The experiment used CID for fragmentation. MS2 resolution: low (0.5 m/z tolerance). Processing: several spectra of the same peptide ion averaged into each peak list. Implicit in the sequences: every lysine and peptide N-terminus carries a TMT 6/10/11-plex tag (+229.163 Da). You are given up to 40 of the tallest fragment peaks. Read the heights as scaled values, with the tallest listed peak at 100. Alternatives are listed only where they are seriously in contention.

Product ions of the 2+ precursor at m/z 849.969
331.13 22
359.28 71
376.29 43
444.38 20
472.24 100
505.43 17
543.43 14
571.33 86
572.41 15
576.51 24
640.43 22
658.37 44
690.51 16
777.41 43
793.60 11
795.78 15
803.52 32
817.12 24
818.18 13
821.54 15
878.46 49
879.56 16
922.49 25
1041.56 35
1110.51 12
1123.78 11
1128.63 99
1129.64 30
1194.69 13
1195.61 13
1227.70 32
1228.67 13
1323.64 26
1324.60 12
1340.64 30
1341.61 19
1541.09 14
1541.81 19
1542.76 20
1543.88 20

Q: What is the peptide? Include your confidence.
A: ELVSYTSNAEK
Confidence in the match: 99%
Alternatives: none close

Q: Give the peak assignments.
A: {"376.29": "y1", "505.43": "y2", "576.51": "y3", "690.51": "y4", "777.41": "y5", "878.46": "y6", "1041.56": "y7", "1128.63": "y8", "1227.70": "y9", "1340.64": "y10", "359.28": "b1", "472.24": "b2", "571.33": "b3", "658.37": "b4", "821.54": "b5", "922.49": "b6", "1194.69": "b9", "1323.64": "b10", "1110.51": "y8-H2O", "640.43": "b4-H2O", "803.52": "b5-H2O", "331.13": "a1", "444.38": "a2", "543.43": "a3", "572.41": "b3 M+1", "879.56": "y6 M+1", "1129.64": "y8 M+1", "1228.67": "y9 M+1", "1324.60": "b10 M+1", "1341.61": "y10 M+1"}

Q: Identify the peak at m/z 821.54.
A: m/z 821.54: b5, the first 5 residues (ELVSY), charge 1+.

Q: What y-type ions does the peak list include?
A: y1, y2, y3, y4, y5, y6, y7, y8, y9 and y10.